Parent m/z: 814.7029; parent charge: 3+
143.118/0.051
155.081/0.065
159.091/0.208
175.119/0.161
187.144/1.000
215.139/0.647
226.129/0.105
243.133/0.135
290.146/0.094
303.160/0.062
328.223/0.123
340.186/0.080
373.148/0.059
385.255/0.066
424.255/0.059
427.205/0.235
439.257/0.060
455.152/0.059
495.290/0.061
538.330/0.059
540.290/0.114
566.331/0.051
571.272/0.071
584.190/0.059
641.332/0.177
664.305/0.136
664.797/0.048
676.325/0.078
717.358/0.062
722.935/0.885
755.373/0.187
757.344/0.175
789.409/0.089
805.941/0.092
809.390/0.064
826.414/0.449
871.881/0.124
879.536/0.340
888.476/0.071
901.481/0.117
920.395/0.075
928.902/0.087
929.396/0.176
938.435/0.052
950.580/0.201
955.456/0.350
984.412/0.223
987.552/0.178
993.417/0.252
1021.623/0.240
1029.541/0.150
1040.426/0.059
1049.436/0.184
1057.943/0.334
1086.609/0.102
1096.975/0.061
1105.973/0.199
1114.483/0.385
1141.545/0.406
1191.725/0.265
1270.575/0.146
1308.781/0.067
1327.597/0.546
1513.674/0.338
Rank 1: TLLEENNDWGEWEANTLHDR
Certainty: high, 99%
Theoretical neutral mass: 2441.0884 Da; Precursor mass error: -0.6 ppm; Intensity explained: 66%; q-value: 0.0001; Measured neutral mass: 2441.087 Da; Order taken from the database: T1-L2, N7-D8
Fragment matches: 187.144 a2 | 215.139 b2 | 1327.597 y11 | 826.414 y7 | 1141.545 y9 | 1114.483 y18^2 | 955.456 y8 | 1513.674 y12 | 1057.943 y17^2 | 993.417 y16^2 | 427.205 y3 | 984.412 y16-18^2 | 159.091 W immonium | 1105.973 y18-17^2 | 755.373 y6 | 1049.436 y17-17^2 | 641.332 y5 | 757.344 y12^2 | 175.119 y1 | 1270.575 y10 | 664.305 y11^2 | 243.133 internal-LE | 871.881 y14^2 | 328.223 b3 | 540.290 y4 | 290.146 y2 | 928.902 y15^2 | 920.395 y15-17^2 | 571.272 y9^2 | 809.390 y7-17 | 439.257 b4-18 | 373.148 internal-WGE | 938.435 y8-17

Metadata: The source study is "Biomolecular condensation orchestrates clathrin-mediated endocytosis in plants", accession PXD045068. Organism(s): Arabidopsis thaliana. Recorded for this sample: strain: PSB-D; material: cell suspension culture. For digestion, trypsin was used. The measurements were made on Q Exactive.